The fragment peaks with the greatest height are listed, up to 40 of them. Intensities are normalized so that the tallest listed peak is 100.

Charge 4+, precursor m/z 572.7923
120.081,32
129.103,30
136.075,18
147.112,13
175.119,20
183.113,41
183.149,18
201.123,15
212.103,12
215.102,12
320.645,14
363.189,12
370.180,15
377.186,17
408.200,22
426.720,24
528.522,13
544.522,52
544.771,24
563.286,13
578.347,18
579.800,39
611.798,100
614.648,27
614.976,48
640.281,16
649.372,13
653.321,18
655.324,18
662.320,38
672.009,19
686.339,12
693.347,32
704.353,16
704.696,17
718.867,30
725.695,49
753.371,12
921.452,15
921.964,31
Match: LPNFGSHVLTPAEM(ox)EAFKQR (99%)
Molecular formula: C102H158N28O30S
Precursor mass error: -0.8 ppm
Matched intensity: 62%
Bonds covered: 10 of 19
Protein: GTPase-activating protein and VPS9 domain-containing protein 1 (GAPVD1, Q14C86)
Position in protein: 871-890
Residues the ladder does not order: F4-H7, P11-E15, F17-Q19
Fragment matches:
120.081 immonium F
175.119 y1+
183.149 a2+
212.103 internal PN
377.186 b7++
408.200 y10+++
426.720 b8++
544.522 y19++++
544.771 y19++++ iso1
578.347 y4+
579.800 y10-CH4SO++
611.798 y10++
640.281 internal PNFGSH
649.372 y5+
653.321 y11-H2O++
655.324 y17+++
662.320 y11++
693.347 y18+++
718.867 y12++
725.695 y19+++
753.371 b7+

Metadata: The specimen is from Homo sapiens. The sample: material: cultured breast cancer cells; fraction: 01. The protease here was trypsin. Fragmentation mode: HCD.